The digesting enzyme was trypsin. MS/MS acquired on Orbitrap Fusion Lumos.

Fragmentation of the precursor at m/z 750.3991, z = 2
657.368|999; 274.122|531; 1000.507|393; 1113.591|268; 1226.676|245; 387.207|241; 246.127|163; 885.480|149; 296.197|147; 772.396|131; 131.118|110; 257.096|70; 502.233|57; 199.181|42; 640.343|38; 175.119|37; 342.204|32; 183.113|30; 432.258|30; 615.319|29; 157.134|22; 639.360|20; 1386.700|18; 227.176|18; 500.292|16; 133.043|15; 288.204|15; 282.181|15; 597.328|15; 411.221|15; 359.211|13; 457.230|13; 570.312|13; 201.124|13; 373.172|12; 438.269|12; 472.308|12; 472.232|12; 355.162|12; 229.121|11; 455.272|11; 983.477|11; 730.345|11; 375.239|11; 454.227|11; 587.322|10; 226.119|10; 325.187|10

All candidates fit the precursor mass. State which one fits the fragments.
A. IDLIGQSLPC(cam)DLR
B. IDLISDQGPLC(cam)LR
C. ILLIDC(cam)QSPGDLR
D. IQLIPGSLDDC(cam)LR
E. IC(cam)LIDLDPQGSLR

Best fit: E
Matched b and y ions stand at 6 for A, 5 for B, 5 for C, 3 for D and 15 for E.

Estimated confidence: almost certain
Peak assignments:
175.119: y1
288.204: y2
375.239: y3
432.258: y4
657.368: y6
772.396: y7
885.480: y8
1000.507: y9
1113.591: y10
1226.676: y11
1386.700: y12
274.122: b2
387.207: b3
500.292: b4
615.319: b5
639.360: y6-H2O
640.343: y6-NH3
983.477: y9-NH3
246.127: a2
359.211: a3
587.322: a5
183.113: internal-SL-H2O
199.181: internal-LI-CO
201.124: internal-SL
226.119: internal-PQ
227.176: internal-LI
229.121: internal-ID
342.204: internal-LID
454.227: internal-LDPQ
457.230: internal-IDLD
502.233: internal-C(cam)LID
133.043: Imm-C(cam)